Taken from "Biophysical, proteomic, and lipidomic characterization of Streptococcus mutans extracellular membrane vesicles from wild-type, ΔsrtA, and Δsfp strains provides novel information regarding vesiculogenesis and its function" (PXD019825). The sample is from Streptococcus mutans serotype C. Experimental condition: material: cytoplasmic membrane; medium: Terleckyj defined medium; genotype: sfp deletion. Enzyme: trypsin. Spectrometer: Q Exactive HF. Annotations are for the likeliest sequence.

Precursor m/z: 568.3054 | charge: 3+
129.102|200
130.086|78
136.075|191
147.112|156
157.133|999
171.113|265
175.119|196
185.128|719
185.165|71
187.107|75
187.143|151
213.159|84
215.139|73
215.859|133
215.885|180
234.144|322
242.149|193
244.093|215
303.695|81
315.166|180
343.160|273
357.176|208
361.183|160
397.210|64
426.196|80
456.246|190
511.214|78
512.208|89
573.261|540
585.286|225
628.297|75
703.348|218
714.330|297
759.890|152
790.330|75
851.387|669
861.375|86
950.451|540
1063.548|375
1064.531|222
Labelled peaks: 147.112 -> y1, 234.144 -> y2, 397.210 -> y3, 585.286 -> y5, 714.330 -> y6, 851.387 -> y7, 426.196 -> y7^2, 950.451 -> y8, 1063.548 -> y9, 703.348 -> y13^2, 759.890 -> y14^2, 185.128 -> b2, 129.102 -> y1-H2O, 130.086 -> y1-NH3, 157.133 -> a2, 171.113 -> int(LG), 185.165 -> int(VL-CO), 213.159 -> int(VL), 242.149 -> int(ALG), 244.093 -> int(GAD), 343.160 -> int(GADV), 357.176 -> int(LGAD), 136.075 -> imm(Y)
What it could be:
- LALGADVLVHESTYSK - 99%
Modifications: none; Molecular formula: C76H123N19O25; Calculated monoisotopic mass: 1701.8938 Da; Precursor mass error: +0.4 ppm; Matched intensity: 72%; Cleavages seen: 10 of 15; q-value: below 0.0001; Species: Streptococcus mutans; Order taken from the database: L1-A2, G4-V7, S12-T13